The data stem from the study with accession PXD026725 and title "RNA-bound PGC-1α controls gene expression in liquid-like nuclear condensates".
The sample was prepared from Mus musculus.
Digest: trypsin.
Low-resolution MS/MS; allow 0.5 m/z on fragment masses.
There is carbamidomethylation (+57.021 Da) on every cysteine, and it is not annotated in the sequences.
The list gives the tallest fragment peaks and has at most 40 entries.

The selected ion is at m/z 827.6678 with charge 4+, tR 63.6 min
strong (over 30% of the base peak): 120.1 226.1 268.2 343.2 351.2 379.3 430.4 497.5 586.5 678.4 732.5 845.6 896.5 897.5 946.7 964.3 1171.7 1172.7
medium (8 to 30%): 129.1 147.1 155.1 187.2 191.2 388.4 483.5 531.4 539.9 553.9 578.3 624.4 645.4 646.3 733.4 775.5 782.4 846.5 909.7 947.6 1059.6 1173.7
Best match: AFPSHLENPLASVQPGLMSCPQTLSNTSPVK (near certain)
Modified residues: only the fixed ones; Elemental formula: C144H231N39O46S2; Monoisotopic mass: 3306.6377 Da; Precursor mass error: +1.3 ppm; Cleavages seen: 14 of 30; Source protein: Nascent polypeptide-associated complex subunit alpha, muscle-specific form (Naca, P70670); Organism: Mus musculus; Observed mass: 3306.642 Da; Residues the ladder does not order: A1-E7, A11-L17, M18-C20, P21-Q22, P29-V30
Fragment annotation:
y1 147.1
y3 343.2
y4 430.4
y5 531.4
y6 645.4
y7 732.5
y8 845.6
y9 946.7
y11 1171.7
y11(2+) 586.5
y14(2+) 775.5
b7 782.4
b8 896.5
b9(2+) 497.5
b10(2+) 553.9
y1-H2O 129.1
a2 191.2
immonium F 120.1
y7 isotope 733.4
y8 isotope 846.5
b8 isotope 897.5
y9 isotope 947.6
y11 isotope 1172.7